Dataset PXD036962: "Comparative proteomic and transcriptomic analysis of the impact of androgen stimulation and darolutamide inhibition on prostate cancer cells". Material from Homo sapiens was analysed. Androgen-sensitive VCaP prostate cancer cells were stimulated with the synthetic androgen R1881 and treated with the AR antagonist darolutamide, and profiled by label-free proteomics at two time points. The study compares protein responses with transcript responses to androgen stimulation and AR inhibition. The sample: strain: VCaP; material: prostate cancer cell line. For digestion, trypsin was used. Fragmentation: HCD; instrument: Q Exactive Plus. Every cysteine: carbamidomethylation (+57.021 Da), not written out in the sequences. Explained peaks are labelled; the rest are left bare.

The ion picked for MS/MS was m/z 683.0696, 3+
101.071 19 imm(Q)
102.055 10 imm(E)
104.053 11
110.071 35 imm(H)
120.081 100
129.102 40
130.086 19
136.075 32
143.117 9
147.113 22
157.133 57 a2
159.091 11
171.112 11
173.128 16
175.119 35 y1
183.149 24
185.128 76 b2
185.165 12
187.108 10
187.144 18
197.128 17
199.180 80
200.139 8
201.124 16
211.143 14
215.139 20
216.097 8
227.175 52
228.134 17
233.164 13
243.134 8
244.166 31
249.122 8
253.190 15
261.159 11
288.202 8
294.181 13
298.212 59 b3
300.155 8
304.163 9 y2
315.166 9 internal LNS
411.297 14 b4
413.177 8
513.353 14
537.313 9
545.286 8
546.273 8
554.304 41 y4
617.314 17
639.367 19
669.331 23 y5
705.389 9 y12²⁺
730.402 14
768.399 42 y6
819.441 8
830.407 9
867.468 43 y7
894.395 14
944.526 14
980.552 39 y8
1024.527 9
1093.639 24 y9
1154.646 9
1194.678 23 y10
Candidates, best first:
#1 ALLLLNSQTLLVVDHIER (99%)
Modified residues: none; Chemical formula: C92H159N25O27; Calculated mass: 2046.1837 Da; Intensity explained: 40%